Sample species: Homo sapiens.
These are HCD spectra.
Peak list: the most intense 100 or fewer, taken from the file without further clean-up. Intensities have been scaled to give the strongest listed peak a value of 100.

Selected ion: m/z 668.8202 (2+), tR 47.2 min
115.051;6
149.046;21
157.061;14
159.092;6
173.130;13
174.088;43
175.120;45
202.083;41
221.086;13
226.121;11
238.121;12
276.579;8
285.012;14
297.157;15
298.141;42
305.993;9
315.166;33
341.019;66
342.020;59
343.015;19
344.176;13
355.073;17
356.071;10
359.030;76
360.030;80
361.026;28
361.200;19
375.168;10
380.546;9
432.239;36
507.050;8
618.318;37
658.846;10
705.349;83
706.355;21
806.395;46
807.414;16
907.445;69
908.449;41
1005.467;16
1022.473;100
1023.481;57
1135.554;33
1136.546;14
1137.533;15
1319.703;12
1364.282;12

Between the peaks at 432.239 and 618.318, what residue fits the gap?
Peak-to-peak difference 186.079; matches tryptophan (W), residue mass 186.079.

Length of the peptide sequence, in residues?
The peptide has 11 residues.

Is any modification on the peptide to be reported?
Nope.

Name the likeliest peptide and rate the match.
NSLDTTSWAWR, 0.99

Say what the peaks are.
159.092 immonium W, 174.088 a2, 175.120 y1, 202.083 b2, 297.157 b3-H2O, 298.141 b3-NH3, 315.166 b3, 344.176 y2-NH3, 361.200 y2, 375.168 internal TSW, 432.239 y3, 618.318 y4, 705.349 y5, 706.355 y5 M+1, 806.395 y6, 907.445 y7, 908.449 y7 M+1, 1022.473 y8, 1023.481 y8 M+1, 1135.554 y9

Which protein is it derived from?
Lysophospholipid acyltransferase LPCAT4 (LPCAT4, Q643R3), residues 235 to 245.

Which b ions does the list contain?
b2 and b3.

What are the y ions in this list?
y1, y2, y3, y4, y5, y6, y7, y8 and y9.